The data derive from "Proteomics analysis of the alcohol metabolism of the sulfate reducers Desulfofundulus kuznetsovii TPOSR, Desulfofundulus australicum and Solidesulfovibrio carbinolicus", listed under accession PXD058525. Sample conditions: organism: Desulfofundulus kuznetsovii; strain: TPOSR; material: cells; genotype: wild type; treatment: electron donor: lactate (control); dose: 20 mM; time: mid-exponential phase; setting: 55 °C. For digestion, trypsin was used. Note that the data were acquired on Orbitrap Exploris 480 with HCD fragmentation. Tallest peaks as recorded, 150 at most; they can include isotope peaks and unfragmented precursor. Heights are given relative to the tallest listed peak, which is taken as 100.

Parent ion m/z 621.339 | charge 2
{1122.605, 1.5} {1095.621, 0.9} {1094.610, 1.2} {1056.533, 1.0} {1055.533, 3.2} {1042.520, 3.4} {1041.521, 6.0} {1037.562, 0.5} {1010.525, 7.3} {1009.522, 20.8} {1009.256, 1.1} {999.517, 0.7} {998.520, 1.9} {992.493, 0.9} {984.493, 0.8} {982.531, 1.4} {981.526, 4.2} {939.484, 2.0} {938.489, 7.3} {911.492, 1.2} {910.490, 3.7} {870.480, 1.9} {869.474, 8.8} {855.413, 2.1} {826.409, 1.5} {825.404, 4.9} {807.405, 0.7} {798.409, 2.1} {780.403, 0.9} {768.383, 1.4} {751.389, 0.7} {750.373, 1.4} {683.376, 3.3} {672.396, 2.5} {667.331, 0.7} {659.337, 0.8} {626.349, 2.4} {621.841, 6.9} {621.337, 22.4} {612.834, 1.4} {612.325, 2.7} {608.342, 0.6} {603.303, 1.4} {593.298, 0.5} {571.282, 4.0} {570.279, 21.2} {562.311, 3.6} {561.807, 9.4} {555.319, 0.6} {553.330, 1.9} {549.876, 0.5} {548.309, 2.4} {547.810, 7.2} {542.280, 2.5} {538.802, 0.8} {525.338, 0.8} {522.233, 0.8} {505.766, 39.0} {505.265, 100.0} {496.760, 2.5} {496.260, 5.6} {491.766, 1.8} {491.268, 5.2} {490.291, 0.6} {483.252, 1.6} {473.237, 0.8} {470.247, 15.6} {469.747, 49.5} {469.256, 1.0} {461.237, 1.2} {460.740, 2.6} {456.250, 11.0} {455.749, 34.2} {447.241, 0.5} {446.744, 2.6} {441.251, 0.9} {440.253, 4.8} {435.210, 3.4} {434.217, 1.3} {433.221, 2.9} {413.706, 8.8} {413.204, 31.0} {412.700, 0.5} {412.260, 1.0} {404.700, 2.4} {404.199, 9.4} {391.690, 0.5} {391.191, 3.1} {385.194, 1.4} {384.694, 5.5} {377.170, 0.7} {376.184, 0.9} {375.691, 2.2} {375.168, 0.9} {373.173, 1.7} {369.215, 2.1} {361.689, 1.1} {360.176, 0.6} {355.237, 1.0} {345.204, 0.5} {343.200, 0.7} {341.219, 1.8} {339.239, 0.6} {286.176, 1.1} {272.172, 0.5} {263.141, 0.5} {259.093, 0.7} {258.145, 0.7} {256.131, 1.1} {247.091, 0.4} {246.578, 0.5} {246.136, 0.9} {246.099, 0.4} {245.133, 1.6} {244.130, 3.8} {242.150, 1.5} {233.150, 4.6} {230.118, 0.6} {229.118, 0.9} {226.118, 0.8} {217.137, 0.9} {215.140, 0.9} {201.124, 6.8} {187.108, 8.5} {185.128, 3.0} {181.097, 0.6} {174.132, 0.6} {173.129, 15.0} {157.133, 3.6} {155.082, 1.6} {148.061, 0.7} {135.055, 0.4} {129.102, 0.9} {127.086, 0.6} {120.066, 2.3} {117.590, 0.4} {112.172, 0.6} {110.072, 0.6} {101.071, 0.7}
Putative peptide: RFEHPTGIAIT (highly likely, 90%) or REFHPTGIAIT (less likely, 10%)
The peaks leave doubt about the order of one residue pair.
Formula: C56H88N16O16 | Matched intensity: 69% | Cleavages seen: 8 of 10 | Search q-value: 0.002 | From protein: CO-methylating acetyl-CoA synthase corrinoid iron-sulfur protein large subunit (SAMN02745219_00979, A0A1M6DNA6) | Protein positions: 87-97 | Neutral mass: 1240.663 Da | Peptide ends: one end was not made by the enzyme | Residues whose order the peaks leave open: R1-E3
Labelled peaks (top candidate): imm. H = 110.072, y1 = 120.066, internal IA-CO = 157.133, internal IA = 185.128, y2-H2O = 215.140, y2 = 233.150, internal GIA = 242.150, internal PTG = 256.131, y3-H2O = 286.176, internal TGIA = 343.200, internal GIAI = 355.237, internal PTGI = 369.215, b6-H2O++ = 375.691, b6-NH3++ = 376.184, b6++ = 384.694, b6++ iso1 = 385.194, b7-H2O++ = 404.199, b7-H2O++ iso1 = 404.700, b7++ = 413.204, b7++ iso1 = 413.706, b3 = 433.221, internal PTGIA = 440.253, b8-H2O++ = 460.740, b8-H2O++ iso1 = 461.237, b8++ = 469.747, b8++ iso1 = 470.247, b9-H2O++ = 496.260, b9-H2O++ iso1 = 496.760, b9++ = 505.265, b9++ iso1 = 505.766, a4 = 542.280, b10++ = 561.807, b10++ iso1 = 562.311, b4 = 570.279, b4 iso1 = 571.282, p++ = 621.337, p++ iso1 = 621.841, b5 = 667.331, y7 = 672.396, b6-H2O = 750.373, b6 = 768.383, b7 = 825.404, b7 iso1 = 826.409, a8 = 910.490, a8 iso1 = 911.492, b8 = 938.489, a9 = 981.526, a9 iso1 = 982.531, b9-NH3 = 992.493, b9 = 1009.522, b9 iso1 = 1010.525, a10 = 1094.610, a10 iso1 = 1095.621, b10 = 1122.605